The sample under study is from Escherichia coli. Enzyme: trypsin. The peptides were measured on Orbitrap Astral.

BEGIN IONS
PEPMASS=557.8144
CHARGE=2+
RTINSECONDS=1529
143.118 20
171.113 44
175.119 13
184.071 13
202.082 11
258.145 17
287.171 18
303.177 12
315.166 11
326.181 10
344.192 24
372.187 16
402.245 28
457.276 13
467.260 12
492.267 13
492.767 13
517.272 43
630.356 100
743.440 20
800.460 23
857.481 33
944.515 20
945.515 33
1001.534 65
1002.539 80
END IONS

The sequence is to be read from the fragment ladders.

The neutral mass calculated from the precursor m/z 557.8144 and charge 2+ is 1113.614 Da.

y series | from C-terminus | start H2O + H+ (19.018):
y1 175.119: +156.101 = R
y2 303.177: +128.058 = Q
y3 402.245: +99.068 = V
y4 517.272: +115.027 = D
y5 630.356: +113.084 = L/I
y6 743.440: +113.084 = L/I
y7 800.460: +57.020 = G
y8 857.481: +57.021 = G
y9 944.515: +87.034 = S
y10 1001.534: +57.019 = G
Step from the last y ion to MH+: 113.09 = L/I

b ladder as read from the N-terminus, with a proton (1.007) as the base:
b2 171.113: +170.106 = a gap, perhaps A + V, or G + L/I
b3 258.145: +87.032 = S
b4 315.166: +57.021 = G
b5 372.187: +57.021 = G

The matched sequence, IGSGGILDVQR, has a theoretical mass of 1113.614 Da. The mass differences alone cannot distinguish L from I.

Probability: 99%
Fragment matches:
175.119  y1
303.177  y2
402.245  y3
517.272  y4
630.356  y5
743.440  y6
800.460  y7
857.481  y8
944.515  y9
1001.534  y10
171.113  b2
258.145  b3
315.166  b4
372.187  b5
492.267  y10-H2O²⁺
467.260  b6-H2O
143.118  a2
287.171  a4
344.192  a5
184.071  int. GSG-H2O
202.082  int. GSG
492.767  y10-H2O²⁺+i
1002.539  y10+i